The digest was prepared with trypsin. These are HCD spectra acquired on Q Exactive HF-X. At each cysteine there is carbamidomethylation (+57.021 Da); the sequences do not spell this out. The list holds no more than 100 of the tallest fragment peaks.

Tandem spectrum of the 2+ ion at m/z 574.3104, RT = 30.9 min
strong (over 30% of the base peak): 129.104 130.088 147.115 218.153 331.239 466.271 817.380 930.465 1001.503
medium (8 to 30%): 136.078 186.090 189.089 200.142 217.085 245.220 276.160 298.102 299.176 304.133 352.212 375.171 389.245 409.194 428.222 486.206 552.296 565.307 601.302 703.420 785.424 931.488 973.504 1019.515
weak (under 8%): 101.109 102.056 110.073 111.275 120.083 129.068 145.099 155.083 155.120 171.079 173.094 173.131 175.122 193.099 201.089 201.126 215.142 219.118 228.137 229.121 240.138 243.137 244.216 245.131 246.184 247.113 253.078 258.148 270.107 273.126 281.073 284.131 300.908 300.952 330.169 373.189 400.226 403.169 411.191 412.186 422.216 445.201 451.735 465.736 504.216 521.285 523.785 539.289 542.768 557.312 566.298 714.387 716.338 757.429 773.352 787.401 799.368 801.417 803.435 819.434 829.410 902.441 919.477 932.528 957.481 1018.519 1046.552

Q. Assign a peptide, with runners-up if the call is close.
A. TDLDRTDLAK, 99%

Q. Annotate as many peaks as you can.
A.
* 101.109 = immonium K
* 129.104 = y1-H2O
* 130.088 = y1-NH3
* 147.115 = y1
* 189.089 = a2
* 200.142 = y2-H2O
* 201.126 = y2-NH3
* 217.085 = b2
* 218.153 = y2
* 229.121 = int DL
* 330.169 = b3
* 331.239 = y3
* 352.212 = y6^2+
* 373.189 = int DRT
* 409.194 = b7^2+
* 445.201 = b4
* 465.736 = b8^2+
* 466.271 = y8^2+
* 523.785 = y9^2+
* 565.307 = prec-H2O^2+
* 601.302 = b5
* 703.420 = y6
* 799.368 = b7-H2O
* 801.417 = y7-NH3
* 817.380 = b7
* 930.465 = b8
* 973.504 = a9
* 1001.503 = b9

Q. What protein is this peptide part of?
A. Leucine--tRNA ligase (leuS, A0AAW8RHJ0, Carnobacterium divergens), residues 289 to 298 (other genes whose proteins hold it: 1).

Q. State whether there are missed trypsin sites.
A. Count: 1. Location: after R5.

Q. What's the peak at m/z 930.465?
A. The m/z 930.465 peak is b8, meaning the first 8 residues (TDLDRTDL), charge 1+.

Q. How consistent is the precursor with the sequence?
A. From the calculated m/z, 574.3013, an error of +15.8 ppm follows.